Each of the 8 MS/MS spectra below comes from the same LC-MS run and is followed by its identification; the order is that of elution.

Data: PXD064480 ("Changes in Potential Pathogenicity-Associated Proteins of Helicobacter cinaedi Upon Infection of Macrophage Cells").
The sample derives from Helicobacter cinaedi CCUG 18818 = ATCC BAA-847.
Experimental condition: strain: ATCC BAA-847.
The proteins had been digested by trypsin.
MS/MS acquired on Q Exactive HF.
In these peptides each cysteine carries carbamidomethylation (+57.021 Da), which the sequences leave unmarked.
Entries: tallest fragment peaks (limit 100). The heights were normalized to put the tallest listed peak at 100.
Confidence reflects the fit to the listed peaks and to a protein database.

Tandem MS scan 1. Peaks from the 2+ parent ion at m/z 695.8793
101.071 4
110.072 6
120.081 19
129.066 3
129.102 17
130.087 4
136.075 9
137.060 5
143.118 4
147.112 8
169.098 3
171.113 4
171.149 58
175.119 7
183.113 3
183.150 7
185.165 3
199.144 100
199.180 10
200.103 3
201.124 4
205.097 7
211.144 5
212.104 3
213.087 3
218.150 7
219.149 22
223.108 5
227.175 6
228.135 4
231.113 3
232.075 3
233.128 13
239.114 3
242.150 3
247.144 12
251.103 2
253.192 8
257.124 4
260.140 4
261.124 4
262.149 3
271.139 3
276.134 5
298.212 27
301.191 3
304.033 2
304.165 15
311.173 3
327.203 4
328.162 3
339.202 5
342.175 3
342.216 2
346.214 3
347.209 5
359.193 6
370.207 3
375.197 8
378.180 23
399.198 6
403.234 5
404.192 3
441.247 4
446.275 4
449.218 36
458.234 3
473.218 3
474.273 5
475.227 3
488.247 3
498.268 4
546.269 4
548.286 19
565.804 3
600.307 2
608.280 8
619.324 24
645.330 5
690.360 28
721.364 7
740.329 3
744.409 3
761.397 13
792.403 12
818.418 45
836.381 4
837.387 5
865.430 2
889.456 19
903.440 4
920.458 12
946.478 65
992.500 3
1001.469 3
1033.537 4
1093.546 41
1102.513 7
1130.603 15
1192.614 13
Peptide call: VVVFGAGAAAVACAK
Probability: 99%
Calculated monoisotopic mass: 1389.7439 Da; Neutral mass: 1389.744 Da
Annotated peaks: 199.144 b2; 946.478 y11; 171.149 a2; 818.418 y9; 1093.546 y12; 449.218 y4; 690.360 y7; 298.212 b3; 619.324 y6; 378.180 y3; 219.149 internal VF-28; 889.456 y10; 548.286 y5; 120.081 imm F; 129.102 y1-18; 304.165 internal VFG; 1192.614 y13; 761.397 y8; 247.144 internal VF; 147.112 y1; 205.097 internal FG; 218.150 y2; 403.234 internal VVFG; 276.134 internal FGA; 130.087 y1-17; 143.118 internal AV-28; 171.113 internal AV; 101.071 internal GA-28; 201.124 y2-17; 257.124 internal GAGA; 129.066 internal GA; 271.139 internal AGAA; 242.150 internal AAV; 200.103 internal AGA; 346.214 internal VVF; 232.075 internal AC

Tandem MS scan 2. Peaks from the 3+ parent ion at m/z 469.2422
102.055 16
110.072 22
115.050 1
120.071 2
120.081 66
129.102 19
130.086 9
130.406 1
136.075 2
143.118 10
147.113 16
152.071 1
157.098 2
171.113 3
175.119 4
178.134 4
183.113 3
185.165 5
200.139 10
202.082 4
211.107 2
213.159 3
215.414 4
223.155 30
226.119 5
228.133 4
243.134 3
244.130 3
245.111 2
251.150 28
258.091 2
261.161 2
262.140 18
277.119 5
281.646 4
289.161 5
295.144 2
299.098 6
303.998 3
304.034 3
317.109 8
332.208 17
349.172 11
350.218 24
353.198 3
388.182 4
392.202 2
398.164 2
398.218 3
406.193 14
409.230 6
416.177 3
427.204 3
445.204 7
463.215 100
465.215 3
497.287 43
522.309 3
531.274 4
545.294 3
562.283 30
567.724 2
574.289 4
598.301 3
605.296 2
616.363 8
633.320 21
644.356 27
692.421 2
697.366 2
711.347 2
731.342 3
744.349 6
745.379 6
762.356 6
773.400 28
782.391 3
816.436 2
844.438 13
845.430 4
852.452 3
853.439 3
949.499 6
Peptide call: HIVFFEAVGGSDK
Probability: 99%
Calculated monoisotopic mass: 1404.7038 Da; Neutral mass: 1404.705 Da
Annotated peaks: 463.215 y5; 120.081 imm F; 497.287 b4; 562.283 y6; 223.155 a2; 251.150 b2; 773.400 b6; 644.356 b5; 350.218 b3; 110.072 imm H; 633.320 y7; 129.102 y1-18; 262.140 y2; 332.208 b3-18; 102.055 imm E; 147.113 y1; 406.193 y4; 844.438 b7; 349.172 y3; 143.118 internal AV-28; 130.086 y1-17; 317.109 internal GGSD; 616.363 a5; 445.204 y5-18; 762.356 y8; 744.349 y8-18; 185.165 internal IV-28; 277.119 internal FE; 388.182 y4-18; 202.082 internal GGS; 228.133 internal AVG; 281.646 y6^2+; 244.130 y2-18; 213.159 internal IV; 171.113 internal AV; 295.144 internal FF; 816.436 a7; 157.098 internal VG; 245.111 y2-17; 115.050 internal GG

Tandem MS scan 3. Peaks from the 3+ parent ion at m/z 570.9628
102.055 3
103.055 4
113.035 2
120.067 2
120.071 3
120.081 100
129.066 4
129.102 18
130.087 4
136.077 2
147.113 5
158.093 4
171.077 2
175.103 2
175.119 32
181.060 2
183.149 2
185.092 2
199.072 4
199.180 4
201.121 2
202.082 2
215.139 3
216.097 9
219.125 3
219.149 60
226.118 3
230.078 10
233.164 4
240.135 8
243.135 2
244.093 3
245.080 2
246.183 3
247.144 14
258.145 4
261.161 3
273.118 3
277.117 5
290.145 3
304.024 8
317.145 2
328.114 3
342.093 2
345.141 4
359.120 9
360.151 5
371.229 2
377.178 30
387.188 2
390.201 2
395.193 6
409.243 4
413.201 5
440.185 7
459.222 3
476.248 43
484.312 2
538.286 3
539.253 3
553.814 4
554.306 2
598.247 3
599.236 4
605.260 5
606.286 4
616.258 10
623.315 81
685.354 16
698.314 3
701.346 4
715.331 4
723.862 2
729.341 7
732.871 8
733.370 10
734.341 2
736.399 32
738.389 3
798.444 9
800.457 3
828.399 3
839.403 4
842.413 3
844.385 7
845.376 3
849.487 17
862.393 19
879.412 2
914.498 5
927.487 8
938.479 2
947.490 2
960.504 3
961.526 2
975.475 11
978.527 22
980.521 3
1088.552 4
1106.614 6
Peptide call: FVNDEKEIIFVSDR
Probability: 99%
Calculated monoisotopic mass: 1709.8625 Da; Taxon: Helicobacter cinaedi; Neutral mass: 1709.867 Da
Annotated peaks: 120.081 imm F; 623.315 y5; 219.149 a2; 476.248 y4; 175.119 y1; 736.399 y6; 377.178 y3; 978.527 y8; 862.393 b7; 849.487 y7; 247.144 b2; 975.475 b8; 230.078 internal ND; 733.370 y12^2+ iso1; 359.120 internal NDE; 732.871 y12^2+; 240.135 internal EK-18; 844.385 b7-18; 1106.614 y9; 360.151 y3-17; 605.260 b5; 553.814 y9^2+; 606.286 y5-17; 1088.552 b9; 258.145 internal EK; 233.164 internal IF-28; 158.093 y1-17; 960.504 y8-18; 273.118 y2-17; 290.145 y2; 845.376 b7-17; 459.222 y4-17; 102.055 imm E; 261.161 internal IF; 215.139 internal EI-28; 387.188 internal EKE; 202.082 internal ND-28; 371.229 internal KEI; 484.312 internal KEII; 243.135 internal EI; 723.862 y12-18^2+

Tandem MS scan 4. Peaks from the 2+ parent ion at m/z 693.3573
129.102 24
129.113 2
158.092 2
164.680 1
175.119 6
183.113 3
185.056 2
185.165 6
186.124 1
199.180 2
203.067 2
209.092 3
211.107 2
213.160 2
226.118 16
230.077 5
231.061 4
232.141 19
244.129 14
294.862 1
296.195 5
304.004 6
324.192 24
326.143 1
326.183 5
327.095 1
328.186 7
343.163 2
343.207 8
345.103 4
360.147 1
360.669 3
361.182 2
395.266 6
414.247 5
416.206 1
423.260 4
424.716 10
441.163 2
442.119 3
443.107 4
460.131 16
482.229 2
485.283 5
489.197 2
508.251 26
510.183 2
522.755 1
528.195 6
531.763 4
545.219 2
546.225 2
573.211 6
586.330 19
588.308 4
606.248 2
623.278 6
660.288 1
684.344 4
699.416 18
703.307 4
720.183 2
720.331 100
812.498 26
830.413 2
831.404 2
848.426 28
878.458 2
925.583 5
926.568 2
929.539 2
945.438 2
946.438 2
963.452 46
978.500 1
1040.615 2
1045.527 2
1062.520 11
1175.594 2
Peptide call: (-17.03)-QVLVDKPDFEGR
Probability: 99%
Calculated monoisotopic mass: 1384.6987 Da; Taxon: Helicobacter cinaedi; Neutral mass: 1384.700 Da
Annotated peaks: 720.331 y6; 963.452 y8; 848.426 y7; 508.251 y4; 324.192 b3; 232.141 y2; 244.129 internal DK; 1062.520 y9; 424.716 y7^2+; 328.186 internal LVD; 175.119 y1; 623.278 y5; 395.266 a4; 185.165 internal VL-28; 296.195 a3; 531.763 y9^2+; 588.308 y10^2+; 423.260 b4; 703.307 y6-17; 684.344 parent-18^2+; 360.669 y6^2+; 183.113 a2; 158.092 y1-17; 482.229 y8^2+; 831.404 y7-17; 606.248 y5-17; 489.197 internal PDFE; 1175.594 y10; 211.107 b2; 945.438 y8-18; 129.113 imm R; 361.182 y3; 213.160 internal VL; 878.458 b8; 830.413 y7-18; 416.206 y7-17^2+; 522.755 y9-18^2+

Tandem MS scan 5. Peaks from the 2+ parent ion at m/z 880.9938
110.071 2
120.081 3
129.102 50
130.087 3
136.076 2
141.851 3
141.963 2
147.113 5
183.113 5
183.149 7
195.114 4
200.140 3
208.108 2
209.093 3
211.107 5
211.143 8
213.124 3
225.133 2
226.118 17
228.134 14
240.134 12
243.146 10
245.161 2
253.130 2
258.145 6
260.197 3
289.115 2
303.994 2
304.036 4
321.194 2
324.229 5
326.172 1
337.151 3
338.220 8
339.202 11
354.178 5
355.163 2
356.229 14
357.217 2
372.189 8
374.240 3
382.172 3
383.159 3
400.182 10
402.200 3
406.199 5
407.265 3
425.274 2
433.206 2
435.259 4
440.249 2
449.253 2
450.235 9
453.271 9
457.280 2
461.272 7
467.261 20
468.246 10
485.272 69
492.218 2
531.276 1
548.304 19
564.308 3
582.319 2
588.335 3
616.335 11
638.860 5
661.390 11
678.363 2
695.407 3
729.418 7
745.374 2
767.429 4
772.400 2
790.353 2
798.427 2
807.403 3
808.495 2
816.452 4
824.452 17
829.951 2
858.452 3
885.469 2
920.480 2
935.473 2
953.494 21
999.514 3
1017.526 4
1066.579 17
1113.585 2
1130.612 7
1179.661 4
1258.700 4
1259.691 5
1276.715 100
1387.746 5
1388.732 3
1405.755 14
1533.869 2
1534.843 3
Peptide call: LNKEPIIEYLSSNIK
Probability: 99%
Calculated monoisotopic mass: 1759.9720 Da; Taxon: Helicobacter cinaedi; Neutral mass: 1759.973 Da
Annotated peaks: 1276.715 y11; 485.272 b4; 129.102 y1-18; 953.494 y8; 467.261 b4-18; 548.304 y5; 824.452 y7; 1066.579 y9; 228.134 b2; 1405.755 y12; 356.229 b3; 240.134 internal KE-18; 339.202 b3-17; 661.390 y6; 616.335 internal PIIEY; 243.146 internal NK; 468.246 b4-17; 453.271 internal EPII; 372.189 internal NKE; 211.143 internal PI; 338.220 b3-18; 729.418 internal PIIEYL; 461.272 y4; 183.149 internal PI-28; 258.145 internal KE; 1259.691 y11-17; 638.860 y11^2+; 147.113 y1; 1387.746 b12; 354.178 internal NKE-18; 324.229 internal PII; 406.199 internal IEY; 211.107 b2-17; 1179.661 y10; 1258.700 y11-18; 767.429 y13^2+; 200.140 a2; 374.240 y3; 564.308 b5-18; 1388.732 y12-17; 695.407 b6; 260.197 y2; 130.087 y1-17; 402.200 internal LSSN; 136.076 imm Y; 357.217 y3-17; 289.115 internal SSN; 457.280 a4; 582.319 b5; 808.495 b7; 531.276 y5-17

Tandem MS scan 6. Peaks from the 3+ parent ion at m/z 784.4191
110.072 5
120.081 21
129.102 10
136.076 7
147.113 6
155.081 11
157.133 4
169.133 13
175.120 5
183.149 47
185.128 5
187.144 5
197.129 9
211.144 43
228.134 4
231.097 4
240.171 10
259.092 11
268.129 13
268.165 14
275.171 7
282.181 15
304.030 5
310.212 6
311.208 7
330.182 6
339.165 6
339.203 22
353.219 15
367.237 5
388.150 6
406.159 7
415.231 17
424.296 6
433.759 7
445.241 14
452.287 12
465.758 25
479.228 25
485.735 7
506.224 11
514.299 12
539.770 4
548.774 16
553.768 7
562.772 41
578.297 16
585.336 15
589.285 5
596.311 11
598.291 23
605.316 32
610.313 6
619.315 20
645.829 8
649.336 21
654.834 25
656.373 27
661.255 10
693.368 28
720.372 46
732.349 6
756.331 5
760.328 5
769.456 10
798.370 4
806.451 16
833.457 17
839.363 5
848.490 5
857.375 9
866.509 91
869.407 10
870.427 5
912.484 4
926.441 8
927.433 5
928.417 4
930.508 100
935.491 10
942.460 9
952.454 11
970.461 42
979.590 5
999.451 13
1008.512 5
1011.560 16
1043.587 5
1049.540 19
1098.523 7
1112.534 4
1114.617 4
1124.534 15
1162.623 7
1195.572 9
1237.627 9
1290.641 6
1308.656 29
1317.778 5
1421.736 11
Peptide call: LPVGYSDHTPGIAIPLAAVGM(+15.99)GAK
Probability: 99%
Calculated monoisotopic mass: 2350.2355 Da; Taxon: Helicobacter cinaedi; Neutral mass: 2350.235 Da
Annotated peaks: 930.508 y10; 866.509 y10-64; 183.149 a2; 720.372 y8; 211.144 b2; 970.461 b9; 562.772 b11^2+; 1308.656 b13; 656.373 y8-64; 654.834 b13^2+; 479.228 y5; 465.758 y10^2+; 339.203 internal PGIA; 649.336 y7; 619.315 b12^2+; 833.457 y9; 415.231 y5-64; 578.297 y6; 353.219 internal PLAA; 282.181 internal AIP; 1124.534 b11; 585.336 y7-64; 268.165 internal PGI; 169.133 internal PV-28; 514.299 y6-64; 452.287 internal PGIAI; 952.454 b9-18; 1421.736 b14; 155.081 internal PG; 869.407 b8; 769.456 y9-64; 129.102 y1-18; 197.129 internal PV; 1237.627 b12; 645.829 b13-18^2+; 553.768 b11-18^2+; 136.076 imm Y; 433.759 y10-64^2+; 485.735 b9^2+; 275.171 y3; 310.212 b3; 147.113 y1; 732.349 b7; 1290.641 b13-18; 610.313 b12-18^2+; 110.072 imm H; 185.128 internal IA; 367.237 b4; 1043.587 y11; 979.590 y11-64; 1114.617 y12; 157.133 internal IA-28; 228.134 internal AVG

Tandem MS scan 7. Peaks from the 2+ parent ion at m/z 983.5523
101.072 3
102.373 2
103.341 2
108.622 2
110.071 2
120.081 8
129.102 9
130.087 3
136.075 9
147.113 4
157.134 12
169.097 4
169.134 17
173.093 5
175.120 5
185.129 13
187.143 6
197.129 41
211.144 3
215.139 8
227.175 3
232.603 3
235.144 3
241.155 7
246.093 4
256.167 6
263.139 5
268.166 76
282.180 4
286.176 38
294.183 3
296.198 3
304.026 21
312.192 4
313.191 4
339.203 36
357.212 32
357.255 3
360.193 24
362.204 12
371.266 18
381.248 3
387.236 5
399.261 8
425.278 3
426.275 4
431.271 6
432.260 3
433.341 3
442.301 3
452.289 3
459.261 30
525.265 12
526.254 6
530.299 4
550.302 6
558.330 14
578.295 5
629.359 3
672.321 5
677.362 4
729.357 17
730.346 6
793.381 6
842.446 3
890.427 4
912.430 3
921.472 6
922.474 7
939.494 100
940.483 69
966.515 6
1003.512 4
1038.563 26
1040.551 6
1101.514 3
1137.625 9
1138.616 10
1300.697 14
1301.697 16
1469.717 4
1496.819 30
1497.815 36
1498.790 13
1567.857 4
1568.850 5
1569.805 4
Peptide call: LTAIAPVYVVPLGFYSQK
Probability: 99%
Calculated monoisotopic mass: 1965.0975 Da; Taxon: Helicobacter cinaedi; Neutral mass: 1965.090 Da
Annotated peaks: 939.494 y8; 268.166 b3-18; 197.129 b2-18; 286.176 b3; 1497.815 y13 iso1; 357.212 internal TAIA; 1496.819 y13; 459.261 internal PVYV; 1038.563 y9; 360.193 internal PVY; 371.266 a4; 729.357 y6; 1301.697 y11 iso1; 558.330 internal PVYVV; 1300.697 y11; 185.129 internal AI; 157.134 internal AI-28; 362.204 y3; 525.265 y4; 129.102 y1-18; 1137.625 y10; 136.075 imm Y; 215.139 b2; 399.261 b4; 120.081 imm F; 922.474 y8-17; 187.143 a2; 256.167 internal AIA; 578.295 internal PLGFY; 1568.850 y14 iso1; 263.139 internal VY; 173.093 internal TA; 147.113 y1; 282.180 internal IAP; 169.097 internal AP; 1567.857 y14; 381.248 b4-18; 235.144 internal VY-28; 211.144 internal PL; 452.289 b5-18; 296.198 internal VVP; 842.446 y7; 101.072 imm Q; 130.087 y1-17

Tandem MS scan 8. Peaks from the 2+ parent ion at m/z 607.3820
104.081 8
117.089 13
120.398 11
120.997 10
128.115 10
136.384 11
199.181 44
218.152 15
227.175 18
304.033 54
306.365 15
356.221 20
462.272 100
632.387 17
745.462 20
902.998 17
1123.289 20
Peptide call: LLELLGIPFAK
Probability: 99%
Calculated monoisotopic mass: 1212.7482 Da; Taxon: Helicobacter cinaedi; Neutral mass: 1212.749 Da
Annotated peaks: 462.272 y4; 199.181 a2; 356.221 b3; 745.462 y7; 227.175 b2; 632.387 y6; 218.152 y2